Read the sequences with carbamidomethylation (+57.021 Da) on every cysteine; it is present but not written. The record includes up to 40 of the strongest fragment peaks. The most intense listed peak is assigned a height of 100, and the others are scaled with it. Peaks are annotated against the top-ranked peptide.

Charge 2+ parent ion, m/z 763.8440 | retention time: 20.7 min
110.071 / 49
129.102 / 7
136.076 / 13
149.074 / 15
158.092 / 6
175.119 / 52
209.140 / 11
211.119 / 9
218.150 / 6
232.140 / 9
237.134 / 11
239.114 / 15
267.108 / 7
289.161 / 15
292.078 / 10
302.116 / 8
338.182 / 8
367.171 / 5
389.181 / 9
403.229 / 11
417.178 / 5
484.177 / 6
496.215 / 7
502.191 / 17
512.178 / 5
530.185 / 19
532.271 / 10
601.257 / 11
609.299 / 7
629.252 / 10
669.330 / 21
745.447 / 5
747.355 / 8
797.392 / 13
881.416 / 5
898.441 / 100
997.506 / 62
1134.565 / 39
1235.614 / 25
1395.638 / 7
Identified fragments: y1 (175.12), y3 (403.23), y4 (532.27), y5 (669.33), y6 (797.39), y7 (898.44), y8 (997.51), y9 (1134.57), y10 (1235.61), y11 (1395.64), b2 (292.08), b4 (530.19), b5 (629.25), y1-NH3 (158.09), y7-NH3 (881.42), y10-H2O++ (609.30), b4-H2O (512.18), a4 (502.19), a5 (601.26), HV-CO internal (209.14), TH-CO internal (211.12), HV internal (237.13), TH internal (239.11), HE internal (267.11), THV internal (338.18), TQH internal (367.17), TQHE internal (496.22), imm H (110.07)
Peptide: MCTHVTQHEIDR [very strong, 99%]
Mods: only the fixed ones; Chemical formula: C61H99N21O21S2; Monoisotopic mass: 1525.6766 Da; Precursor mass error: -2.1 ppm; Bonds covered: 10 of 11; Species: Schistosoma mansoni; Measured neutral mass: 1525.673 Da; Order taken from the database: I10-D11

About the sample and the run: Origin (species): Schistosoma mansoni. The digesting enzyme was trypsin.